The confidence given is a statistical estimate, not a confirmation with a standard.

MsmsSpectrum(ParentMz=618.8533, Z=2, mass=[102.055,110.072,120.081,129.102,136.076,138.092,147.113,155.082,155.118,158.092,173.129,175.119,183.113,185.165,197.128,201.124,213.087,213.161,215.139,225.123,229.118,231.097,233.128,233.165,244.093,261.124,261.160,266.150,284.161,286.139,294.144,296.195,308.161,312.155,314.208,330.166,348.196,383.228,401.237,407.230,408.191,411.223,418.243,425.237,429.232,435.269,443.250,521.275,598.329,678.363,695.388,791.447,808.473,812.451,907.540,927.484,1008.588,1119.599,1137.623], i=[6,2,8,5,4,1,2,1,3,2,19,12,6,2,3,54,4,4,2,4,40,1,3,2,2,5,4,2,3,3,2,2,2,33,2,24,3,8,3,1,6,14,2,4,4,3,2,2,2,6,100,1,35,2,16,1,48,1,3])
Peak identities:
mz,ion
175.119,y(1)
435.269,y(3)
598.329,y(4)
695.388,y(5)
348.196,y(5)++
808.473,y(6)
907.540,y(7)
1008.588,y(8)
1137.623,y(9)
229.118,b(2)
330.166,b(3)
429.232,b(4)
158.092,y(1)-NH3
418.243,y(3)-NH3
678.363,y(5)-NH3
791.447,y(6)-NH3
312.155,b(3)-H2O
411.223,b(4)-H2O
201.124,a(2)
401.237,a(4)
185.165,internal VI-CO
213.087,internal ET-H2O
213.161,internal VI
231.097,internal ET
233.128,internal PY-CO
233.165,internal FL-CO
261.124,internal PY
261.160,internal FL
296.195,internal TVI-H2O
314.208,internal TVI
408.191,internal PYF
443.250,internal ETVI
521.275,internal IPYF
102.055,Imm-E
120.081,Imm-F
136.076,Imm-Y
Best candidate: VETVIPYFLR
Probability: 99%
Modifications: none; Chemical formula: C60H93N13O15; Monoisotopic mass: 1235.6914 Da; Share of listed intensity explained: 85%; Cleavages seen: 8 of 9; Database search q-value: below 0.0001; Protein match: Adenine DNA glycosylase (mutY, O31584); Position in protein: 54-63; Species: Bacillus subtilis; Measured neutral mass: 1235.692 Da

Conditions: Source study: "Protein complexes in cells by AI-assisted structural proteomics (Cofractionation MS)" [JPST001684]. This one is from Bacillus subtilis subsp. subtilis str. 168. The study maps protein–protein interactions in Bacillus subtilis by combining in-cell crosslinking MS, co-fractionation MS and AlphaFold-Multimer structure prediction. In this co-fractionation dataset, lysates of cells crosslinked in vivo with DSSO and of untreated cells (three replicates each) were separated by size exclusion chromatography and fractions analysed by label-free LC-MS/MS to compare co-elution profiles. Sample details: strain: 168. The proteins were cleaved with trypsin. Which instrument? Q Exactive.